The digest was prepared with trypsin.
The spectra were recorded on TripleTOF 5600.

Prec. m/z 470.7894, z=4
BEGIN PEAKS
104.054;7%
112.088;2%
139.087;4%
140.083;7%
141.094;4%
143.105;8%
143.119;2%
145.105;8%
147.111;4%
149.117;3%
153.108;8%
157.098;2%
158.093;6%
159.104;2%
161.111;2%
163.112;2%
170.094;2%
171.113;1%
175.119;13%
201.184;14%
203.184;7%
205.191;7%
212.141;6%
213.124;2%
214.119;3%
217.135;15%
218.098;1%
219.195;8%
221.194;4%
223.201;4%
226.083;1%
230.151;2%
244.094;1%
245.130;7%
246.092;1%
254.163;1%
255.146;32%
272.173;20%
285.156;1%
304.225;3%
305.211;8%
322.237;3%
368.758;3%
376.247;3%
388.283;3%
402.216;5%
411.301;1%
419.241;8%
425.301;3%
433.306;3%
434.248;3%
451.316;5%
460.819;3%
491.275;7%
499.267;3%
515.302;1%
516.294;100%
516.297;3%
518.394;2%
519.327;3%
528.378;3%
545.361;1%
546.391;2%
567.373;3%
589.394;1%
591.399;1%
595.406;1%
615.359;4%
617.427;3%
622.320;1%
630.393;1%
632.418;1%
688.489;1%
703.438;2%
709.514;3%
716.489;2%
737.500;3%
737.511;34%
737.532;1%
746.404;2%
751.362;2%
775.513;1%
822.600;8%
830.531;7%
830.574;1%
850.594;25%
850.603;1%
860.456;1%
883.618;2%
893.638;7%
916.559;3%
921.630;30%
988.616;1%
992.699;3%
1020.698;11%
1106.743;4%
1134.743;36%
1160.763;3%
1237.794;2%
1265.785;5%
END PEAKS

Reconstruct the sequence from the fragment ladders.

For the precursor at m/z 470.7894 in charge state 4+, the neutral mass is 1879.128 Da.

y ions, from the C-terminus, starting at water plus a proton (19.018):
y1 175.119: +156.101 = R
y2 272.173: +97.054 = P
y3 419.241: +147.068 = F
y4 516.294: +97.053 = P
y5 615.359: +99.065 = V
y6 746.404: +131.045 = M
y7 860.456: +114.052 = N
The gap from the last y ion to the whole peptide (MH+) is 1019.68, which corresponds to unidentified residues

Reading from the N-terminal end, the b series starts at a proton (1.007):
b1 737.511: +736.504 = K(+304.21) with the terminal +304.21
b2 850.594: +113.083 = L/I
b3 921.630: +71.036 = A
b4 1020.698: +99.068 = V
b5 1134.743: +114.045 = N
b6 1265.785: +131.042 = M

The match is [+304.2054]-K[+304.2054]LAVNMVPFPR (calculated mass 1879.133 Da). These steps cannot tell L from I.

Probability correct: 99%
Fragment assignments: y1 175.119, y2 272.173, y3 419.241, y4 516.294, y5 615.359, y6 746.404, y7 860.456, b1 737.511, b2 850.594, b3 921.630, b4 1020.698, b5 1134.743, b6 1265.785, y1-NH3 158.093, y2-H2O 254.163, y2-NH3 255.146, y3-NH3 402.216, y4-NH3 499.267, a1 709.514, a2 822.600, a3 893.638, a5 1106.743, a6 1237.794, internal AV-CO 143.119, internal AV 171.113, internal VN 214.119, internal PF-CO 217.135, internal PF 245.130, internal NM 246.092, internal AVN 285.156, immonium M 104.054, immonium R-NH3 112.088, whole tag 305.211